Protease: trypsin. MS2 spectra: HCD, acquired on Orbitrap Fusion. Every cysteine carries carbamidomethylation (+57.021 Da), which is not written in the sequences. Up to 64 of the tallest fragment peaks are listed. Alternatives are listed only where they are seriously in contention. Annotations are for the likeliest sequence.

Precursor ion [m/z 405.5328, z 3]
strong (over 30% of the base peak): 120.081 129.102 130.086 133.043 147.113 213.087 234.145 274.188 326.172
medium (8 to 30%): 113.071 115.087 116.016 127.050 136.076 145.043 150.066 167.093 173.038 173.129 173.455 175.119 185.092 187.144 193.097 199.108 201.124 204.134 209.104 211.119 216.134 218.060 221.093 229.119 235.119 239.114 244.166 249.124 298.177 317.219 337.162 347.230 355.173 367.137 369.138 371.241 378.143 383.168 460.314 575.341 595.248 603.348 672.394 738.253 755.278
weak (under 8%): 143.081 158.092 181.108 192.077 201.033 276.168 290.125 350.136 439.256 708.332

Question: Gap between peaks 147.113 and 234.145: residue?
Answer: The step is 87.032; serine (S) has residue mass 87.032 and matches it.

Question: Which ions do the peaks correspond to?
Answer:
147.113,y1
234.145,y2
347.230,y3
460.314,y4
575.341,y5
672.394,y6
218.060,b2
755.278,b7
378.143,b7(2+)
129.102,y1-H2O
130.086,y1-NH3
216.134,y2-H2O
369.138,b7-H2O(2+)
133.043,a1
326.172,PDI internal
383.168,GSTH internal
439.256,PDIL internal

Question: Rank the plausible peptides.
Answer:
#1 CGSTHPDILSK | secure, 99%

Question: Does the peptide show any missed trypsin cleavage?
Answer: Count: 0.

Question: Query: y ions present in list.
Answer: y1, y2, y3, y4, y5 and y6.

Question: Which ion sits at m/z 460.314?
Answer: m/z 460.314 is due to y4, that is, the last 4 residues (ILSK), charge 1+.

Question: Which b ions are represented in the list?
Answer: b2 and b7.